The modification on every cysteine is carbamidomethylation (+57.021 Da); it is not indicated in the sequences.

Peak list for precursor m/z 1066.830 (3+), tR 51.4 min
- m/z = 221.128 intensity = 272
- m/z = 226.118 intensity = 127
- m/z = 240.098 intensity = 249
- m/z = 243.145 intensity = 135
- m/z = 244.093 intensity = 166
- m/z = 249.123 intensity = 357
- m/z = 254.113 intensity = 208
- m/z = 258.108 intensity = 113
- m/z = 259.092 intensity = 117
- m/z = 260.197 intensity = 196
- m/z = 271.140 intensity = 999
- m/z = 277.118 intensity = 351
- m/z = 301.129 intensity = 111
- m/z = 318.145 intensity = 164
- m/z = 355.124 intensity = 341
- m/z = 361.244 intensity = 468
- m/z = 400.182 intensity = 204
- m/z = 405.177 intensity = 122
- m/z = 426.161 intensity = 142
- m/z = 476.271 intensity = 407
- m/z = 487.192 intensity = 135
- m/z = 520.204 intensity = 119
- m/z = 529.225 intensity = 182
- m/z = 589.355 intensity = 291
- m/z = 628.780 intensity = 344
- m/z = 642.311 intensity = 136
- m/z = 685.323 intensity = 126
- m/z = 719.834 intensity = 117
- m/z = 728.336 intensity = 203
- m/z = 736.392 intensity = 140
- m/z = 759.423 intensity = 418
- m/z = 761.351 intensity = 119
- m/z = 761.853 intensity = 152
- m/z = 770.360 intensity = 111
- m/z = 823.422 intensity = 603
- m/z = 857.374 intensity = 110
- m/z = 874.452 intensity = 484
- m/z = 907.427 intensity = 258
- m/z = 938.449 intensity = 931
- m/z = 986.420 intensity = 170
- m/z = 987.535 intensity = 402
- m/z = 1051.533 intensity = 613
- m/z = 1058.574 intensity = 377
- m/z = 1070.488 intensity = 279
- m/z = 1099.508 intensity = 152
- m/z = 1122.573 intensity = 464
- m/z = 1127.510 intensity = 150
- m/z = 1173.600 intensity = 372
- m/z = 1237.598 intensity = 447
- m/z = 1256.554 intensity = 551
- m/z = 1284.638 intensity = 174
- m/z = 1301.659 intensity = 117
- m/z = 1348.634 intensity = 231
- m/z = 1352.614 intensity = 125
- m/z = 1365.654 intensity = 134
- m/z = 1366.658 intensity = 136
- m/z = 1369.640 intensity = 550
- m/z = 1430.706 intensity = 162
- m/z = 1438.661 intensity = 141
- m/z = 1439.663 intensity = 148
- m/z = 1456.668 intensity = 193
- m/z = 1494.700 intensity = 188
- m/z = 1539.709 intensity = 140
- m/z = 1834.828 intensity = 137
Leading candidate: NGVEEIQHYGELSTFEQDALDSM[+15.9949]LDTLK - almost certain, 99%
Monoisotopic mass: 3197.4711 Da | Matched intensity: 88% | Protein: Malate dehydrogenase (mdh, B6EL39) | Protein's organism: Aliivibrio salmonicida | Observed mass: 3197.468 Da
Matched peaks:
221.13: internal TF-CO
240.10: internal EQ-H2O
243.15: a3
244.09: internal QD
249.12: internal TF
254.11: b3-NH3
258.11: internal EQ
259.09: internal EE
260.20: y2
271.14: b3
277.12: internal FE
301.13: internal HY
361.24: y3
400.18: b4
405.18: internal FEQ
476.27: y4
487.19: internal HYGE
520.20: internal FEQD
529.23: b5
589.36: y5
628.78: b11²⁺
642.31: b6
685.32: b12²⁺
719.83: b13-H2O²⁺
736.39: y6
759.42: y7-CH4SO
770.36: b7
823.42: y7
874.45: y8-CH4SO
907.43: b8
938.45: y8
987.54: y9-CH4SO
1051.53: y9
1058.57: y10-CH4SO
1070.49: b9
1122.57: y10
1127.51: b10
1173.60: y11-CH4SO
1237.60: y11
1256.55: b11
1301.66: y12-CH4SO
1348.63: y12-NH3
1352.61: b12-NH3
1365.65: y12
1366.66: y12 isotope
1369.64: b12
1430.71: y13-CH4SO
1438.66: b13-H2O
1439.66: b13-H2O isotope
1456.67: b13
1494.70: y13
1539.71: b14-H2O

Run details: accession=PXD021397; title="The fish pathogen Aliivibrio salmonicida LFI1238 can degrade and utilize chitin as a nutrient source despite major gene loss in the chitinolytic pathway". Source organism: Aliivibrio salmonicida LFI1238. Recorded for this sample: strain: LFI1238; medium: minimal medium with 1% beta-chitin as sole carbon source; time: mid-exponential phase. Digestion protease: trypsin. Peptides were fragmented with HCD and the spectra were recorded on Q Exactive.